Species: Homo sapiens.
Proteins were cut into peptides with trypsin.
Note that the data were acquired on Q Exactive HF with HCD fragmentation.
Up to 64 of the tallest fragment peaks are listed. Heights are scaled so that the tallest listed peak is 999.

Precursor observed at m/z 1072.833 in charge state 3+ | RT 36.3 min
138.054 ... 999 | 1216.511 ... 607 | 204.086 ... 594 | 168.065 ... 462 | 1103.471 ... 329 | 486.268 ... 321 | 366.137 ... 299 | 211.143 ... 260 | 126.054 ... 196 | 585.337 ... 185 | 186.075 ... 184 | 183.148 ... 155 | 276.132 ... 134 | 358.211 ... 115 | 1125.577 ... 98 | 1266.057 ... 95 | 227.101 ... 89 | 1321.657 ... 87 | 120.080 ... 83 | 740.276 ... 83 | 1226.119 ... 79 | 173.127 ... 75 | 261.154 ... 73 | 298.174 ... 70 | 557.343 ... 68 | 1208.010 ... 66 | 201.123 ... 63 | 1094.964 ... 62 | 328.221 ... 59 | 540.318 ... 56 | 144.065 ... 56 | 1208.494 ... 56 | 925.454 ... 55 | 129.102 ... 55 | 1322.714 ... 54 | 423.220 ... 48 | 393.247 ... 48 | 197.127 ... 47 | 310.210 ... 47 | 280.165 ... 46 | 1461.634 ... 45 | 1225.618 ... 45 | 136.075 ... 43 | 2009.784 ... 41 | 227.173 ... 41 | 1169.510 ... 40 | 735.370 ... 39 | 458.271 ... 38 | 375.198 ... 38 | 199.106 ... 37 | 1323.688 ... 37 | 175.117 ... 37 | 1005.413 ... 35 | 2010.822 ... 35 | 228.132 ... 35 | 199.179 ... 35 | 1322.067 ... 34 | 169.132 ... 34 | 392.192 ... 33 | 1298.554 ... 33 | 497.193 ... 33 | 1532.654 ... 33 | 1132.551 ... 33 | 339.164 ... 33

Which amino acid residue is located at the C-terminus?
Lysine (K).

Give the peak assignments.
y2 (261.15) | y3 (392.19) | y7 (925.45) | y9 (1169.51) | y10 (1298.55) | y11 (1461.63) | y12 (1532.65) | y16 (2009.78) | y16^2 (1005.41) | y18^2 (1103.47) | y20^2 (1216.51) | y21^2 (1266.06) | b2 (201.12) | b3 (298.17) | y1-H2O (129.10) | y18-NH3^2 (1094.96) | y20-NH3^2 (1208.01) | b3-H2O (280.17) | b4-H2O (393.25) | b5-H2O (540.32) | a2 (173.13) | internal PLF (358.21) | internal FQV (375.20) | internal VPEP (423.22) | internal PLFQ (486.27) | internal PLFQV (585.34) | Imm-F (120.08) | Imm-Y (136.08)

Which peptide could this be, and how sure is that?
* SIPLFQVPEPVTSC[Carbamidomethyl]EAYEEDRETFMNK: very strong

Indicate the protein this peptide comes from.
Alpha-fetoprotein (AFP, P02771), residues 135 to 161.